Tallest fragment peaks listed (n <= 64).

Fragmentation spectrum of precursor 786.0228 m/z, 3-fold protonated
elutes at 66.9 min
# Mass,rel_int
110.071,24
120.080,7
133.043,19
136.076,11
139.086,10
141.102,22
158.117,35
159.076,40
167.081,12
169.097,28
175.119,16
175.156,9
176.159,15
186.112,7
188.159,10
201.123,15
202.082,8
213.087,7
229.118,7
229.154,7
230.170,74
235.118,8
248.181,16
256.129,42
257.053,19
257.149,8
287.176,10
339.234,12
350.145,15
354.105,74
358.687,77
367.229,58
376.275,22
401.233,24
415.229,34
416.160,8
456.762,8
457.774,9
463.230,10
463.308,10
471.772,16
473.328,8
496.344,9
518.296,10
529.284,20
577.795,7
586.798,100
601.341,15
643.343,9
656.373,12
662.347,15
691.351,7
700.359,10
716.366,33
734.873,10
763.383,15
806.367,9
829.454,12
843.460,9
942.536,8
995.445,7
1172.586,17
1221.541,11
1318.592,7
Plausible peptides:
1. (tmt)-HPHDIIDDINSGAVEC(cam)PAS(ph) (0.70)
2. (tmt)-HPHDIIDDINS(ph)GAVEC(cam)PAS (0.30)
Source protein: Large ribosomal subunit protein uL11 (RPL12, P30050)
Residues: 147-165
Precursor neutral mass: 2355.047 Da
Ions assigned for the leading candidate:
H immonium	110.071
C(cam) immonium	133.043
int(PA-CO)	141.102
y2-H3PO4	159.076
int(PA)	169.097
int(DI-CO)	201.123
int(NS)	202.082
int(DI)	229.118
intact tag	230.170
int(PH)	235.118
y3-H3PO4	256.129
y2	257.053
a1	339.234
int(PHD)	350.145
y3	354.105
b4++	358.687
b1	367.229
b5++	415.229
y4-H3PO4	416.160
int(PHDI)	463.230
b6++	471.772
b7++	529.284
b8-H2O++	577.795
b8++	586.798
b3	601.341
b9++	643.343
b10-H2O++	691.351
b10++	700.359
b4	716.366
b11-H2O++	734.873
b12-H2O++	763.383
b5	829.454
b6	942.536
b8	1172.586

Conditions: Sample: Homo sapiens. Conditions of this sample: strain: KKU-213; material: biliary tract cancer cells; extract: IMAC phosphopeptide enrichment. enzyme=trypsin. The mass spectrometer was Q Exactive.